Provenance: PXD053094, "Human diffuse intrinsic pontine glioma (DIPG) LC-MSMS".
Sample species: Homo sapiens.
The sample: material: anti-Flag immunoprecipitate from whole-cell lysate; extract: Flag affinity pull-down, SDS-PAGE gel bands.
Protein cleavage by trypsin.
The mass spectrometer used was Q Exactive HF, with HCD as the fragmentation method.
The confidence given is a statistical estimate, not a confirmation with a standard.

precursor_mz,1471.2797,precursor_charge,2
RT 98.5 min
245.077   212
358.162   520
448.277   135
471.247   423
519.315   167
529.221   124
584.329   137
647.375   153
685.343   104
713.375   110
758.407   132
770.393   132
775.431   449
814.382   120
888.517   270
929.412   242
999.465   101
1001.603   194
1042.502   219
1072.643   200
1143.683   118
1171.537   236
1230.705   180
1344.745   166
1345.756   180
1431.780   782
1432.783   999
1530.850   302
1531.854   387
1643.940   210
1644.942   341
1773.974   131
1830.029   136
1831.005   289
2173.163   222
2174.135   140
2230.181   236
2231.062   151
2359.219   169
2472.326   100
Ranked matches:
1. DELILEGNDIE[Carbamidomethyl]LVSNSAALIQQATTVK, 0.75
Precursor neutral mass: 2940.545 Da
Annotated peaks:
245.08,b2
358.16,b3
448.28,y4
471.25,b4
519.32,y5
584.33,b5
647.38,y6
713.38,b6
758.41,y7-NH3
770.39,b7
775.43,y7
888.52,y8
999.47,b9
1001.60,y9
1072.64,y10
1143.68,y11
1230.71,y12
1344.75,y13
1345.76,y13 13C
1431.78,y14
1432.78,y14 13C
1530.85,y15
1531.85,y15 13C
1643.94,y16
1644.94,y16 13C